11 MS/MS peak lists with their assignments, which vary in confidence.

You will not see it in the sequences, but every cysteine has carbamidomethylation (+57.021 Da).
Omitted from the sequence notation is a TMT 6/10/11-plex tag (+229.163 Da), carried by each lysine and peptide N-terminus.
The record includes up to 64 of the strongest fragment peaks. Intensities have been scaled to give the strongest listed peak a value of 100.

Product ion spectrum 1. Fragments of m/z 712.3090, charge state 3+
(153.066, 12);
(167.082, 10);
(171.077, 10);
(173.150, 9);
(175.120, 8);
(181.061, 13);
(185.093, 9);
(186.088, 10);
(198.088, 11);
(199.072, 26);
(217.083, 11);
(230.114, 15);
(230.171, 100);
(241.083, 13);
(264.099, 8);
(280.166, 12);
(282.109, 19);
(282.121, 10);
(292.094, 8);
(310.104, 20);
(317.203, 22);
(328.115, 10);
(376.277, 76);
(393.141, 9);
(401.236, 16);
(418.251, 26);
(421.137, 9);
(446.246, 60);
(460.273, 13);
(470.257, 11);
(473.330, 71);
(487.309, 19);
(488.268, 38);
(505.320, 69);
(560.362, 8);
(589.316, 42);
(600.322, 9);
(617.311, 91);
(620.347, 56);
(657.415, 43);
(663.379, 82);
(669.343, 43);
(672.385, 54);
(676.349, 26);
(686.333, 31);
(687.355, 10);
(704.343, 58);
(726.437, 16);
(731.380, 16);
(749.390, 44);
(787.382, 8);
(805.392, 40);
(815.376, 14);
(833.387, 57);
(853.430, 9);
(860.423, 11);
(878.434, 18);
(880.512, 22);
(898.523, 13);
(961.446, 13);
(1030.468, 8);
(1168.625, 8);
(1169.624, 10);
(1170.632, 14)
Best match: GGGSESEQS[+79.9663]EEEDEK (firm, 99%)
Share of listed intensity explained: 52%; Bonds covered: 11 of 14; From protein: AP-3 complex subunit beta-2 (Ap3b2, Q9JME5); Location: 728-742; Organism: Mus musculus; Observed mass: 2133.905 Da
Peak annotations:
mz,ion
376.277,y1
505.320,y2
620.347,y3
749.390,y4
878.434,y5
401.236,b3
488.268,b4
617.311,b5
704.343,b6
833.387,b7
961.446,b8
487.309,y2-H2O
731.380,y4-H2O
860.423,y5-H2O
470.257,b4-H2O
686.333,b6-H2O
815.376,b7-H2O
1030.468,b9-H3PO4
460.273,a4
589.316,a5
676.349,a6
805.392,a7
230.171,cleaved tag

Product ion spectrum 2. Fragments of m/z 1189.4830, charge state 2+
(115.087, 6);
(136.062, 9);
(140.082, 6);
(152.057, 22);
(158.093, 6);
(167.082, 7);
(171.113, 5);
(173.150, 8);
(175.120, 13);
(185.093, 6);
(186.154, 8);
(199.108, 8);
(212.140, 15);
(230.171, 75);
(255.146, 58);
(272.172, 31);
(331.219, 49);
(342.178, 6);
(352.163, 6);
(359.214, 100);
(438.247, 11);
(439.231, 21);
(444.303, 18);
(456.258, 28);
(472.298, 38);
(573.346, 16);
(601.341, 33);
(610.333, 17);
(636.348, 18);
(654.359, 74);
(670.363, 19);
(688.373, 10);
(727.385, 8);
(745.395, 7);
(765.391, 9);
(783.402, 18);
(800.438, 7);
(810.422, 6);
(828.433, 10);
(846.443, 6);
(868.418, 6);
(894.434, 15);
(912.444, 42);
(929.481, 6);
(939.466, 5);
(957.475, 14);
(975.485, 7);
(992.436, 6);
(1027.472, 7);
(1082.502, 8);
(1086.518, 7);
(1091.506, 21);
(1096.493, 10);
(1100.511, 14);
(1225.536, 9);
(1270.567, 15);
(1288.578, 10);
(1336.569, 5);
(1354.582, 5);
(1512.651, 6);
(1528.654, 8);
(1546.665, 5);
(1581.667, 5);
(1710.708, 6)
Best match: ELESGT[+79.9663]EES[+79.9663]DEEPTPSPR (good, 85%) / ELES[+79.9663]GTEES[+79.9663]DEEPTPSPR (speculative, 10%)
Share of listed intensity explained: 76%; Bonds covered: 12 of 17; From protein: Mitogen-activated protein kinase kinase kinase 4 (Map3k4, O08648); Location: 446-463; Organism: Mus musculus; Observed mass: 2376.951 Da
Peak annotations for the leading candidate:
mz,ion
175.120,y1
272.172,y2
456.258,y4
654.359,y6
783.402,y7
912.444,y8
1027.472,y9
359.214,b1
472.298,b2
601.341,b3
688.373,b4
745.395,b5
158.093,y1-NH3
255.146,y2-NH3
342.178,y3-NH3
438.247,y4-H2O
439.231,y4-NH3
636.348,y6-H2O
765.391,y7-H2O
894.434,y8-H2O
1096.493,y10-H3PO4
1225.536,y11-H3PO4
1354.582,y12-H3PO4
670.363,b4-H2O
727.385,b5-H2O
828.433,b6-H3PO4
957.475,b7-H3PO4
1086.518,b8-H3PO4
331.219,a1
444.303,a2
573.346,a3
167.082,int PS-H2O
171.113,int PT-CO
185.093,int PS
199.108,int PT
230.171,cleaved tag

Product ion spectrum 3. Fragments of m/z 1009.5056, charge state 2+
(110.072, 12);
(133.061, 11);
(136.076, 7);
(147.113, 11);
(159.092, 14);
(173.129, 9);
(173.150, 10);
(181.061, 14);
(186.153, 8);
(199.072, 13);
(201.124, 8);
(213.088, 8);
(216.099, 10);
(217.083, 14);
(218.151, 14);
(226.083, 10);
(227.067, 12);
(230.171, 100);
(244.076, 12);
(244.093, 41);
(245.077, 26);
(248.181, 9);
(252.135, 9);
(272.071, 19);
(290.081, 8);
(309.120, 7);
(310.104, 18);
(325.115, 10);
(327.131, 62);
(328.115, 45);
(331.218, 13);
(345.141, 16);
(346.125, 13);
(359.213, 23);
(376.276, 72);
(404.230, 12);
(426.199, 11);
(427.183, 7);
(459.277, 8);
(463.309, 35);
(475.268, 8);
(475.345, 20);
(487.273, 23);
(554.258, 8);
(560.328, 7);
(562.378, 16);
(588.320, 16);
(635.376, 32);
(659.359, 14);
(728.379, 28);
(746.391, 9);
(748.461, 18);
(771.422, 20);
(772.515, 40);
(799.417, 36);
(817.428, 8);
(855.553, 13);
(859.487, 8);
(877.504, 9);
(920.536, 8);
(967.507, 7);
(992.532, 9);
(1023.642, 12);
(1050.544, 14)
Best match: EQTAS[+79.9663]APAT[+79.9663]PLVSK (firm, 99%)
Share of listed intensity explained: 41%; Bonds covered: 8 of 13; From protein: Cordon-bleu protein-like 1 (Cobll1, Q3UMF0); Location: 296-309; Organism: Mus musculus; Observed mass: 2016.997 Da
Peak annotations:
mz,ion
376.276,y1
463.309,y2
562.378,y3
772.515,y5
359.213,b1
487.273,b2
588.320,b3
659.359,b4
855.553,y6-H3PO4
1023.642,y8-H3PO4
728.379,b5-H3PO4
799.417,b6-H3PO4
967.507,b8-H3PO4
331.218,a1
459.277,a2
560.328,a3
230.171,cleaved tag

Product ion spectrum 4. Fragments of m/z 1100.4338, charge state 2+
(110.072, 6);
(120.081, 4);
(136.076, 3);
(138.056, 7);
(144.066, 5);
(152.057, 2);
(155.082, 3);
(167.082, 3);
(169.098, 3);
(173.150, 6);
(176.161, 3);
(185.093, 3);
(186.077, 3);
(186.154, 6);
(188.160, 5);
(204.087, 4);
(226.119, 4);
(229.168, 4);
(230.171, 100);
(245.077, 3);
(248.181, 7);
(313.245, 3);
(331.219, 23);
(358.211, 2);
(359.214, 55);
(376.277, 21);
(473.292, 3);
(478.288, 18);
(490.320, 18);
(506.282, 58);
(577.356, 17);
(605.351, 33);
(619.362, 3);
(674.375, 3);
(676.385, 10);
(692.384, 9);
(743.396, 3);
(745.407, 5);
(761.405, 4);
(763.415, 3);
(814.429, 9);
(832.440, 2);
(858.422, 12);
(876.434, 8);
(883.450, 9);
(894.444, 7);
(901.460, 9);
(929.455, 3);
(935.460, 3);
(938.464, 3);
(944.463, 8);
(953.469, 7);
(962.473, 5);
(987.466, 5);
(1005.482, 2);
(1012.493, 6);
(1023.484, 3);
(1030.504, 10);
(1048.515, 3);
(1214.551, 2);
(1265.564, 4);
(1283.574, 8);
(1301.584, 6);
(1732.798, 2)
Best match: EFVSSDES[+79.9663]S[+79.9663]S[+79.9663]GENK (tentative, 45%) / EFVSS[+79.9663]DES[+79.9663]S[+79.9663]SGENK (tentative, 40%) / EFVSS[+79.9663]DES[+79.9663]SS[+79.9663]GENK (speculative, 10%)
From protein: FACT complex subunit SSRP1 (Ssrp1, Q08943); Location: 664-677; Organism: Mus musculus; Observed mass: 2198.853 Da
Peak annotations for the leading candidate:
mz,ion
376.277,y1
490.320,y2
619.362,y3
676.385,y4
359.214,b1
506.282,b2
605.351,b3
692.384,b4
894.444,b6
1023.484,b7
473.292,y2-NH3
745.407,y5-H3PO4
674.375,b4-H2O
761.405,b5-H2O
876.434,b6-H2O
1005.482,b7-H2O
331.219,a1
478.288,a2
577.356,a3
245.077,int DE
120.081,imm(F)
230.171,cleaved tag

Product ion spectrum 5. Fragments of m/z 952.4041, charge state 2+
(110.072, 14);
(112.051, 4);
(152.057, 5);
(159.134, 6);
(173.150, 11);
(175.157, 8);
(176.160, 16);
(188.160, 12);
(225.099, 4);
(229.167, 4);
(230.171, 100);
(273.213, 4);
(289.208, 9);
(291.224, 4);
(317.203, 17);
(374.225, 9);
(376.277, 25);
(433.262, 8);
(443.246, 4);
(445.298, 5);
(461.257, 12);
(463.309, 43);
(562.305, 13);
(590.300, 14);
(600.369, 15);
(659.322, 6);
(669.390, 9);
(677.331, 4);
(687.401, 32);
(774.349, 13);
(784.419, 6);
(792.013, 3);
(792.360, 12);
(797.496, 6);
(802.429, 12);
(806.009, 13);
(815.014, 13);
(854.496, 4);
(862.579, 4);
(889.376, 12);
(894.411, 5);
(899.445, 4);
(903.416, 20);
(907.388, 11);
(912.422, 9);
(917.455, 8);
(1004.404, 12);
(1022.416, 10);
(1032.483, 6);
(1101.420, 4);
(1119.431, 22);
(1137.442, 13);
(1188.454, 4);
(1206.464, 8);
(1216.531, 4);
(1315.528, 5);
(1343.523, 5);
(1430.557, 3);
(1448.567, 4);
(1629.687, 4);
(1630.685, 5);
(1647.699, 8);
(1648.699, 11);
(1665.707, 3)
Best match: SGSES[+79.9663]DDDDSHSK (firm, 98%)
Share of listed intensity explained: 67%; Bonds covered: 11 of 12; From protein: Pre-mRNA-processing factor 40 homolog A (Prpf40a, Q9R1C7); Location: 826-838; Organism: Mus musculus; Observed mass: 1902.794 Da
Peak annotations:
mz,ion
376.277,y1
463.309,y2
600.369,y3
687.401,y4
802.429,y5
917.455,y6
1032.483,y7
317.203,b1
374.225,b2
461.257,b3
590.300,b4
445.298,y2-H2O
669.390,y4-H2O
784.419,y5-H2O
899.445,y6-H2O
1216.531,y9-H3PO4
443.246,b3-H2O
659.322,b5-H3PO4
774.349,b6-H3PO4
889.376,b7-H3PO4
1004.404,b8-H3PO4
1119.431,b9-H3PO4
1206.464,b10-H3PO4
1343.523,b11-H3PO4
1430.557,b12-H3PO4
289.208,a1
433.262,a3
562.305,a4
903.416,p-H3PO4(2+)
225.099,int SH
110.072,imm(H)
230.171,cleaved tag

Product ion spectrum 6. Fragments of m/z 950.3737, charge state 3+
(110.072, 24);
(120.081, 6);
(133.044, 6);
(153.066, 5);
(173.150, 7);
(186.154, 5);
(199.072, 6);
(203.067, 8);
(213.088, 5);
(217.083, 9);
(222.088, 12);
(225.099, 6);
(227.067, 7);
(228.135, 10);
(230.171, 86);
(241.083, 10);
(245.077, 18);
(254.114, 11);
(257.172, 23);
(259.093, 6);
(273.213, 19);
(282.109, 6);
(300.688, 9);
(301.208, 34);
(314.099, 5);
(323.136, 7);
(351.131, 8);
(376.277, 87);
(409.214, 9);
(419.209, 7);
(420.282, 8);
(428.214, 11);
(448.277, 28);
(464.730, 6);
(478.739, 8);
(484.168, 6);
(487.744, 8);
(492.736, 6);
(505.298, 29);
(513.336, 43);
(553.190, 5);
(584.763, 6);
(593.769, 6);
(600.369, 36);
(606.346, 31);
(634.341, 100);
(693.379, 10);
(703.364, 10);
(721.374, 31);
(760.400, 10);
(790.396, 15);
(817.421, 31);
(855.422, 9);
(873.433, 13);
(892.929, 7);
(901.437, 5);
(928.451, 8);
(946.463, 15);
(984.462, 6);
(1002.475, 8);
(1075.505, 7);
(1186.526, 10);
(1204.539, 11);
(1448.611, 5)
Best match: unassigned
Observed mass: 2848.099 Da

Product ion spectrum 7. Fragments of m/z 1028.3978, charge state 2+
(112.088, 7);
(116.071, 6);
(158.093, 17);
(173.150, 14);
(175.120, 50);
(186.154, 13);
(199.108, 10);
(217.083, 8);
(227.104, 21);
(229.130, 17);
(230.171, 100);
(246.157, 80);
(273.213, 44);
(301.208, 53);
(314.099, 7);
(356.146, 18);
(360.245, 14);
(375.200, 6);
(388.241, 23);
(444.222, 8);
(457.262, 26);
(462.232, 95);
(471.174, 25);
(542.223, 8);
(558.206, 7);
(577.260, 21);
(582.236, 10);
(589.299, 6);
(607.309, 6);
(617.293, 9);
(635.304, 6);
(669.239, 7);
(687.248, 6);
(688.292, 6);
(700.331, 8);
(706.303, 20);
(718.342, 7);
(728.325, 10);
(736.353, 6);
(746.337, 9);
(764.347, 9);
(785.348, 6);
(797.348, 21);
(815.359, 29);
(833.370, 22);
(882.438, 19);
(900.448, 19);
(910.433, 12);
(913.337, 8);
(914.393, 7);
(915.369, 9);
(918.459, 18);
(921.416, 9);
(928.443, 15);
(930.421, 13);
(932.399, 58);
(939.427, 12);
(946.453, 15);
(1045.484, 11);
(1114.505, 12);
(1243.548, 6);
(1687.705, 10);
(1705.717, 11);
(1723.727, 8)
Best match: ASS[+79.9663]CES[+79.9663]IPEEDSEAR (firm, 98%)
Share of listed intensity explained: 69%; Bonds covered: 10 of 14; From protein: A-kinase anchor protein SPHKAP (Sphkap, Q6NSW3); Location: 1065-1079; Organism: Mus musculus; Observed mass: 2054.781 Da
Peak annotations:
mz,ion
175.120,y1
246.157,y2
375.200,y3
462.232,y4
577.260,y5
706.303,y6
932.399,y8
1045.484,y9
301.208,b1
388.241,b2
158.093,y1-NH3
229.130,y2-NH3
444.222,y4-H2O
688.292,y6-H2O
914.393,y8-H2O
915.369,y8-NH3
1114.505,y10-H3PO4
1243.548,y11-H3PO4
457.262,b3-H3PO4
617.293,b4-H3PO4
746.337,b5-H3PO4
913.337,b6-H3PO4
273.213,a1
360.245,a2
199.108,int PE-CO
217.083,int SE
227.104,int PE
356.146,int PEE
471.174,int PEED
558.206,int PEEDS
687.248,int PEEDSE
112.088,imm(R-NH3)
230.171,cleaved tag

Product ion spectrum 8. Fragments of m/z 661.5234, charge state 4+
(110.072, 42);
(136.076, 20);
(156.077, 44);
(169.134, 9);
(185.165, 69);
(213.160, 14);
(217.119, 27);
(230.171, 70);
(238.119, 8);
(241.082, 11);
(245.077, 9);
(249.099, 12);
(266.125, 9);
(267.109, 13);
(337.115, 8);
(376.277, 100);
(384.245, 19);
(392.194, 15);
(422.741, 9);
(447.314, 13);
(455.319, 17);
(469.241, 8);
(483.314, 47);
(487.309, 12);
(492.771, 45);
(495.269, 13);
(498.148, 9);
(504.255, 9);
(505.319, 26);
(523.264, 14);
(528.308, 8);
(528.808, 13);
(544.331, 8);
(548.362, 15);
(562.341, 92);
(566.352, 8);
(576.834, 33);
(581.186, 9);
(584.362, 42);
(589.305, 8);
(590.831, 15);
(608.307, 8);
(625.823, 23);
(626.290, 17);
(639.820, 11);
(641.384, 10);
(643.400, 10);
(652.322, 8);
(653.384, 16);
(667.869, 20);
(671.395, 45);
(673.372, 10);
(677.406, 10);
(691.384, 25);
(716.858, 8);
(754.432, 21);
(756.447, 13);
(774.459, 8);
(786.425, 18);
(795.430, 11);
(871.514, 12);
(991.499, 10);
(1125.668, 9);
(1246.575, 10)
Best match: PGVTSTS[+79.9663]DS[+79.9663]EDEDDQEGEK (tentative, 55%) / PGVTST[+79.9663]S[+79.9663]DSEDEDDQEGEK (speculative, 15%) / PGVTST[+79.9663]SDS[+79.9663]EDEDDQEGEK (speculative, 10%) / anything else (speculative, 20%)
Observed mass: 2642.064 Da
Peak annotations for the leading candidate:
mz,ion
376.277,y1
505.319,y2
562.341,y3
691.384,y4
384.245,b2
483.314,b3
584.362,b4
671.395,b5
487.309,y2-H2O
544.331,y3-H2O
673.372,y4-H2O
566.352,b4-H2O
653.384,b5-H2O
754.432,b6-H2O
455.319,a3
643.400,a5
230.171,cleaved tag

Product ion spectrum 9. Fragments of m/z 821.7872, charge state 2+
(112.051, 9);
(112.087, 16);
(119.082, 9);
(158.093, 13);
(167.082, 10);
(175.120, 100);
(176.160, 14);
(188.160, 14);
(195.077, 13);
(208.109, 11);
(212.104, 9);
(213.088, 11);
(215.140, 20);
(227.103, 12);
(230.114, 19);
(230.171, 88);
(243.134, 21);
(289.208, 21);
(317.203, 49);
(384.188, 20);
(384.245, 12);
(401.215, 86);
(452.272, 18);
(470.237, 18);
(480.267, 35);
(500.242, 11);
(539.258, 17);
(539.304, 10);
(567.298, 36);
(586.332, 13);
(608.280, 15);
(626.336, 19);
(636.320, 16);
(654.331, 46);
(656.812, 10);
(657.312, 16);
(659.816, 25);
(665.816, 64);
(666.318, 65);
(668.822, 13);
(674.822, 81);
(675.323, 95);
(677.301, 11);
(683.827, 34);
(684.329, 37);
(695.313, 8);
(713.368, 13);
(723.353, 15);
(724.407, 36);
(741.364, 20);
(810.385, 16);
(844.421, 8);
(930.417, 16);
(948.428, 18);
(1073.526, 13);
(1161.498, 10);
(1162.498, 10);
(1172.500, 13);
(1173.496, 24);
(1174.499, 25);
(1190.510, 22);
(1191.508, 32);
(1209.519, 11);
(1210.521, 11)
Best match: SYSSSS[+79.9663]S[+79.9663]S[+79.9663]PER (fair, 80%) / SYSSS[+79.9663]SS[+79.9663]S[+79.9663]PER (speculative, 10%)
From protein: Zinc finger Ran-binding domain-containing protein 2 (Zranb2, Q9R020); Location: 273-283; Organism: Mus musculus; Observed mass: 1641.560 Da
Peak annotations for the leading candidate:
mz,ion
175.120,y1
401.215,y3
317.203,b1
480.267,b2
567.298,b3
654.331,b4
741.364,b5
158.093,y1-NH3
384.188,y3-NH3
470.237,y4-H3PO4
636.320,b4-H2O
723.353,b5-H2O
810.385,b6-H3PO4
289.208,a1
452.272,a2
539.304,a3
626.336,a4
713.368,a5
112.087,imm(R-NH3)
230.171,cleaved tag

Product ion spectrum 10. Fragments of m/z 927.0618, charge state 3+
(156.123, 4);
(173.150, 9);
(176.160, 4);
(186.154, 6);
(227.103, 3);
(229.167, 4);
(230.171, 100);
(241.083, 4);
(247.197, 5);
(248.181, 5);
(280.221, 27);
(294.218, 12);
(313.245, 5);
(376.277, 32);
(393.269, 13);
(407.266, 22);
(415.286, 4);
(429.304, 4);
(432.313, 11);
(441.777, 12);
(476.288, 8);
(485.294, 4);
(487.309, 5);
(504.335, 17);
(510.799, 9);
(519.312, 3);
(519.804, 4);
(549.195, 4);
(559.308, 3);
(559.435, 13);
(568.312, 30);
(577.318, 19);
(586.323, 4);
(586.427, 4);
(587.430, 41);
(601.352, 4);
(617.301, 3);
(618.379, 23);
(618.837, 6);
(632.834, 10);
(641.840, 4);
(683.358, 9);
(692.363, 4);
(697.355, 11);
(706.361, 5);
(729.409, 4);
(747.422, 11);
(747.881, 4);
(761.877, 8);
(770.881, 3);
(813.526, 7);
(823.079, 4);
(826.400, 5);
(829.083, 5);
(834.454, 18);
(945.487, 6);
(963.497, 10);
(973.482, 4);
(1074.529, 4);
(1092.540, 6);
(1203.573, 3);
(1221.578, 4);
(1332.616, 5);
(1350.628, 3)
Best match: KPES[+79.9663]S[+79.9663]S[+79.9663]DEEEESENQK (firm, 99%)
Share of listed intensity explained: 56%; Bonds covered: 11 of 15; From protein: PH-interacting protein (Phip, Q8VDD9); Location: 876-891; Organism: Mus musculus; Observed mass: 2778.164 Da
Peak annotations:
mz,ion
376.277,y1
504.335,y2
618.379,y3
747.422,y4
834.454,y5
963.497,y6
1092.540,y7
1221.578,y8
1350.628,y9
587.430,b1
294.218,b1(2+)
813.526,b3
407.266,b3(2+)
487.309,y2-NH3
601.352,y3-NH3
729.409,y4-H2O
945.487,y6-H2O
1074.529,y7-H2O
1203.573,y8-H2O
1332.616,y9-H2O
441.777,b4-H3PO4(2+)
559.435,a1
227.103,int PE
230.171,cleaved tag

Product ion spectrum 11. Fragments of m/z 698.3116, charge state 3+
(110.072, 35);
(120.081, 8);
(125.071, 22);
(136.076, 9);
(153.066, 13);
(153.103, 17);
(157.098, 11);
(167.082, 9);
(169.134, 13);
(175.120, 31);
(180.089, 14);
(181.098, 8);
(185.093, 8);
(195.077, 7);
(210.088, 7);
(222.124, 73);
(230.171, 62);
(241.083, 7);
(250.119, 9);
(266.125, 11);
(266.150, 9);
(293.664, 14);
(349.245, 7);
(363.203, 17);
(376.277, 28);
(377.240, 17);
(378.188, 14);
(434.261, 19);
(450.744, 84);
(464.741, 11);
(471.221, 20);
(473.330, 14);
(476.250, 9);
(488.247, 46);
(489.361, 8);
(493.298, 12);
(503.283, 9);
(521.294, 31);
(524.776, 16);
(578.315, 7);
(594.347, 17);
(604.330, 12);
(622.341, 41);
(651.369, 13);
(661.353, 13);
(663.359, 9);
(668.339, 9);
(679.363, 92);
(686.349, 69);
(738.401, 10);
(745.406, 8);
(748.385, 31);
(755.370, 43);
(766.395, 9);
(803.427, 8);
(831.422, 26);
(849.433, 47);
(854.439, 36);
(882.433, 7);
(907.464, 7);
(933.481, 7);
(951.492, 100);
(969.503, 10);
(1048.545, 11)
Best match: FGSTGST[+79.9663]PPVS[+79.9663]PTPSER (good, 95%)
Share of listed intensity explained: 63%; Bonds covered: 9 of 16; From protein: Myocardin-related transcription factor A (Mrtfa, Q8K4J6); Location: 482-498; Organism: Mus musculus; Observed mass: 2091.913 Da
Peak annotations:
mz,ion
175.120,y1
488.247,y4
686.349,y6
377.240,b1
434.261,b2
521.294,b3
622.341,b4
679.363,b5
766.395,b6
471.221,y4-NH3
668.339,y6-H2O
755.370,y7-H3PO4
378.188,y7-H3PO4(2+)
854.439,y8-H3PO4
951.492,y9-H3PO4
476.250,y9-H3PO4(2+)
1048.545,y10-H3PO4
524.776,y10-H3PO4(2+)
503.283,b3-H2O
604.330,b4-H2O
661.353,b5-H2O
748.385,b6-H2O
849.433,b7-H3PO4
349.245,a1
493.298,a3
594.347,a4
651.369,a5
738.401,a6
157.098,int PS-CO
167.082,int PS-H2O
185.093,int PS
120.081,imm(F)
230.171,cleaved tag

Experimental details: The sample derives from Mus musculus. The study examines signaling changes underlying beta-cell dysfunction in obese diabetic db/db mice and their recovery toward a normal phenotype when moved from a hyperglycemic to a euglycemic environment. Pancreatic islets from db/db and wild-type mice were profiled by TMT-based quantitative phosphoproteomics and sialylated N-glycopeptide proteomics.